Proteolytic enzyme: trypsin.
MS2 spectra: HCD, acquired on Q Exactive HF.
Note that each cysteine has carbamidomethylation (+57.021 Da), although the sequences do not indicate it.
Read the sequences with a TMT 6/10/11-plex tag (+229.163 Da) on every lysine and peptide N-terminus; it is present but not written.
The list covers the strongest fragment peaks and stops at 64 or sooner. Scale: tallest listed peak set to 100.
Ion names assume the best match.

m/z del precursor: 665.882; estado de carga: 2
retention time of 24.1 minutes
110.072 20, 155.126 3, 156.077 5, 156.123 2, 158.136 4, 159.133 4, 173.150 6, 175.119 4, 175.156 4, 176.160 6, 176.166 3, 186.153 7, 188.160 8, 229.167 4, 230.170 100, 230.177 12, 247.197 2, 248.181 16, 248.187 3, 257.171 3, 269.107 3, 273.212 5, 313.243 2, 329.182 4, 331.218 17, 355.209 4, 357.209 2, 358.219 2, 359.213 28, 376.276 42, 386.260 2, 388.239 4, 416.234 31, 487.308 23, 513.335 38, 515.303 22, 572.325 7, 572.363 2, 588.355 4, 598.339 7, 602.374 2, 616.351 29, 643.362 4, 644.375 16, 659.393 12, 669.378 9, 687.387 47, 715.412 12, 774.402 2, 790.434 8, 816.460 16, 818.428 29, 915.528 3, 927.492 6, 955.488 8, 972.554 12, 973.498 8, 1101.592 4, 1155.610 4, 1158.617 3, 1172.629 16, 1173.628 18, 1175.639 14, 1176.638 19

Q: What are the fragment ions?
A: 376.276 -> y1 +K; 513.335 -> y2 +H; 644.375 -> y3 +M; 715.412 -> y4 +A; 816.460 -> y5 +T; 915.528 -> y6 +V; 972.554 -> y7 +G; 359.213 -> b1 +E; 416.234 -> b2 +G; 515.303 -> b3 +V; 616.351 -> b4 +T; 687.387 -> b5 +A; 818.428 -> b6 +M; 955.488 -> b7 +H; 598.339 -> b4-H2O; 669.378 -> b5-H2O; 331.218 -> a1; 388.239 -> a2; 487.308 -> a3; 588.355 -> a4; 659.393 -> a5; 790.434 -> a6; 927.492 -> a7; 269.107 -> internal MH; 329.182 -> internal GVTA; 110.072 -> imm H; 230.170 -> intact tag

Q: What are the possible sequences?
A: {"EGVTAMHK": "99%"}

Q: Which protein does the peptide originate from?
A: ATPase family AAA domain-containing protein 3A (ATAD3A, Q9NVI7), residues 387 to 394; it is shared, with other genes numbering 2.

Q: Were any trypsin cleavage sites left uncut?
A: There are none.